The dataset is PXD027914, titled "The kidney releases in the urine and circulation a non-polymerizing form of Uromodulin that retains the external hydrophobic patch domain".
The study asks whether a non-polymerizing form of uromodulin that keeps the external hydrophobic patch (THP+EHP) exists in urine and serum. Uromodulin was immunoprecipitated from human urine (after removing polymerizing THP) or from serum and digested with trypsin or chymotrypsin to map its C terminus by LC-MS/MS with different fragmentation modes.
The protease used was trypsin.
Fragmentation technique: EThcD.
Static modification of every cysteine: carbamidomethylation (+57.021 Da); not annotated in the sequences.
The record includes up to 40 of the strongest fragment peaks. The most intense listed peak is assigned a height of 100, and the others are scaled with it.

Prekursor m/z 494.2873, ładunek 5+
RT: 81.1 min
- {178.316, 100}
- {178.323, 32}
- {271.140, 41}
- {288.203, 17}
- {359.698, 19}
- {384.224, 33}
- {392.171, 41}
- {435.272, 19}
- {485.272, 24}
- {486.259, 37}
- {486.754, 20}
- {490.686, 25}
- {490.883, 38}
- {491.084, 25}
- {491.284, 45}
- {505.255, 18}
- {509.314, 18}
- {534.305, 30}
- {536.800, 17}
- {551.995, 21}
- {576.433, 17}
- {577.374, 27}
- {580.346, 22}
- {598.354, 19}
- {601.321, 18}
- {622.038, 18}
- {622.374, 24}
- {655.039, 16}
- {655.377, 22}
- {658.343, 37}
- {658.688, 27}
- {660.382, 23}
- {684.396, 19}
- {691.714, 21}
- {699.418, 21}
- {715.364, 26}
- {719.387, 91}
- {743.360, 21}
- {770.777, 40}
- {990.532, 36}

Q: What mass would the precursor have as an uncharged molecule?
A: That works out to 2466.400 Da: (m/z − 1.00728) × 5.

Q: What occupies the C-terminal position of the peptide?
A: Arginine (R)

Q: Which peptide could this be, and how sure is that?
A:
- KRPIIIITSNNEKELPDAFLR | near certain

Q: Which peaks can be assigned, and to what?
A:
- y2, 288.203
- y3, 435.272
- y6^2, 359.698
- z9^2, 536.800
- z10^2, 601.321
- z11^2, 658.343
- z12^2, 715.364
- c10^2, 577.374
- c14^3, 551.995
- c16^3, 622.038
- c17^3, 660.382
- c20^3, 770.777
- p-18^5, 490.686
- p-17^5, 490.883
- p-17^5 M+1, 491.084
- p-17^5 M+2, 491.284
- c16^3 M+1, 622.374

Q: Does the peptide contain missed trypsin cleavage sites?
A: Uncut after K1 and K13; total 2.

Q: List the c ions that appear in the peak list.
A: c10, c14, c16, c17 and c20.